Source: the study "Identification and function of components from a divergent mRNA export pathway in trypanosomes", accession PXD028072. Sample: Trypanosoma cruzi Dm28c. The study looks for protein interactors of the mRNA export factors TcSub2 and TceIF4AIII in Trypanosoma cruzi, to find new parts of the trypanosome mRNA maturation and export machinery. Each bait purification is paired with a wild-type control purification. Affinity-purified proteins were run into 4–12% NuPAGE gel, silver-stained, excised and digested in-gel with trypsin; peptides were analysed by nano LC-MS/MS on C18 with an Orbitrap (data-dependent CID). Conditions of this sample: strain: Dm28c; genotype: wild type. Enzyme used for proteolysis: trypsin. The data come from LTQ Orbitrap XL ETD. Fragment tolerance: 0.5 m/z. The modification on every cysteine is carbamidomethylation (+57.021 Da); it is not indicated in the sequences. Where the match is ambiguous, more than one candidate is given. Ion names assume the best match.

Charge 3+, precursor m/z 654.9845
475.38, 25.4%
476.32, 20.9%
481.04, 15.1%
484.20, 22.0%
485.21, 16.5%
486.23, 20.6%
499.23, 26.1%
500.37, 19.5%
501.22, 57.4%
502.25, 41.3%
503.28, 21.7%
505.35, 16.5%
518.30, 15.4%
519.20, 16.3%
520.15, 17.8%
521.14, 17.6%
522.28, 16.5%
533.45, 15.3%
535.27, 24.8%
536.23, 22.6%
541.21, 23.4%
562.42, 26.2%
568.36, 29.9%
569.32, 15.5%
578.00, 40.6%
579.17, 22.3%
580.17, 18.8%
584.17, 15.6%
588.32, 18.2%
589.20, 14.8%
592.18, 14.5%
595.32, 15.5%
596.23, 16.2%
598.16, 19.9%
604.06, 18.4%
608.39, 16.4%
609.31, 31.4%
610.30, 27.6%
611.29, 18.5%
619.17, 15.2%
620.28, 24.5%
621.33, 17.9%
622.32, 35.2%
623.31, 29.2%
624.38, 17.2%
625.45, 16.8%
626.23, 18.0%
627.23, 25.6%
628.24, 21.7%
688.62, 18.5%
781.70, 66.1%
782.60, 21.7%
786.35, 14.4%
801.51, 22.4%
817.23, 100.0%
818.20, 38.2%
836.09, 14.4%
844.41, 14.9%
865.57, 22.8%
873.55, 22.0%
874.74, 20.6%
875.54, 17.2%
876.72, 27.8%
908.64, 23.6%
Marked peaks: 475.38 is y4+; 844.41 is y17++; 908.64 is y18++ +Q; 801.51 is b16++; 865.57 is b17++ +Q; 588.32 is y5+ or b6+; 688.62 is y13++ or b14++
First choice: FQTGGPDGDLGSNEILQSK [0.90]
Chemical formula: C83H131N23O32
Precursor error: -0.7 ppm
Matched intensity: 10%
Backbone bonds with an ion: 5 of 18
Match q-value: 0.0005
Taxon: Trypanosoma cruzi
Order taken from the database: T3-I15, S18-K19